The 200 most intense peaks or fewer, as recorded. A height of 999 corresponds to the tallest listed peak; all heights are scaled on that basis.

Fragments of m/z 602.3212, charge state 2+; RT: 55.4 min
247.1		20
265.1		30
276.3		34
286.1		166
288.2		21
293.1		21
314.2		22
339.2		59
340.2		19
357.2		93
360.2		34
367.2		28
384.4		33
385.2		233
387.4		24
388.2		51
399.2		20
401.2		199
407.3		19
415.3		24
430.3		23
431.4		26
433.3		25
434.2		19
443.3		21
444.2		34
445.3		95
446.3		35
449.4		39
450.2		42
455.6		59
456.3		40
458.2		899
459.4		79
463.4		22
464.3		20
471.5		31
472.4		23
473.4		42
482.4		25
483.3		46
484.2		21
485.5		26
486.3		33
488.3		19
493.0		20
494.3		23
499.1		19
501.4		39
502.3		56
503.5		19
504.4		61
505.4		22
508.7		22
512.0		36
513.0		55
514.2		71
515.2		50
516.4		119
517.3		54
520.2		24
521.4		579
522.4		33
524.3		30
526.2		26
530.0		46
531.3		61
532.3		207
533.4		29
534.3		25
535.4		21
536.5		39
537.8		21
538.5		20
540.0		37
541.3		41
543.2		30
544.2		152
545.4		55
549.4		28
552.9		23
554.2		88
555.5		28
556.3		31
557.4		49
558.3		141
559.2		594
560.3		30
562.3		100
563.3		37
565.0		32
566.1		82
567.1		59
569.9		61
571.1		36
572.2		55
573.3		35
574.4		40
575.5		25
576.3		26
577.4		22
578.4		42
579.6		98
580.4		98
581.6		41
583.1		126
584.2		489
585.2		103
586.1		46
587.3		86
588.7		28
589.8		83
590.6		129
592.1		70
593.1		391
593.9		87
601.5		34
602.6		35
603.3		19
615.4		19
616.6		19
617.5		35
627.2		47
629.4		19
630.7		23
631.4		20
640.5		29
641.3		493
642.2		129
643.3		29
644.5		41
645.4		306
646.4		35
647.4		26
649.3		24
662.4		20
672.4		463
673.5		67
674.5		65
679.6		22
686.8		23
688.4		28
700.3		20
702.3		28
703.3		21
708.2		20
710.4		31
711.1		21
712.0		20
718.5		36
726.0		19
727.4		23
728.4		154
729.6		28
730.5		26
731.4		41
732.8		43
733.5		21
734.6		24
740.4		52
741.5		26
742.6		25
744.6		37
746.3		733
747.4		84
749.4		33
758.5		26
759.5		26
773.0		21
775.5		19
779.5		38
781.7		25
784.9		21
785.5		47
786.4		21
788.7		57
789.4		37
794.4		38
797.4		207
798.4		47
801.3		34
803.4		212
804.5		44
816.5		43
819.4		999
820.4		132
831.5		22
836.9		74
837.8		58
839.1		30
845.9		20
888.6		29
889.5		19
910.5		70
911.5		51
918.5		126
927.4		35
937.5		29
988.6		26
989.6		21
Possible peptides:
1. GDLVFITGPER (0.99)
Mods: none | Mass error: -1.4 ppm | Explained intensity: 44% | Cleavages seen: 7 of 10 | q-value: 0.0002 | Measured neutral mass: 1202.628 Da | Order not shown by the fragments: G1-D2, P9-R11
Explained peaks: 401.2 y3, 458.2 y4, 559.2 y5, 672.4 y6, 819.4 y7, 918.5 y8, 516.4 y9^2, 286.1 b3, 385.2 b4, 532.3 b5, 645.4 b6, 746.3 b7, 803.4 b8, 367.2 b4-H2O, 514.2 b5-H2O, 728.4 b7-H2O, 357.2 a4, 593.1 precursor-H2O^2, 459.4 y4 M+1, 533.4 b5 M+1, 560.3 y5 M+1, 646.4 b6 M+1, 673.5 y6 M+1, 729.6 b7-H2O M+1, 747.4 b7 M+1, 804.5 b8 M+1, 820.4 y7 M+1

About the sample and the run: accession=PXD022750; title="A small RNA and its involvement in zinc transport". In terms of species, the sample is from Haloferax volcanii. Recorded for this sample: strain: H66; genotype: wild type; material: cells; extract: cytosolic fraction; medium: Hv-Ca medium with uracil; time: exponential phase (OD650 0.6-0.74). The digestion used trypsin. Precursors were fragmented using CID; instrument: LTQ Orbitrap Velos. Expect fragment mass errors of up to 0.5 m/z.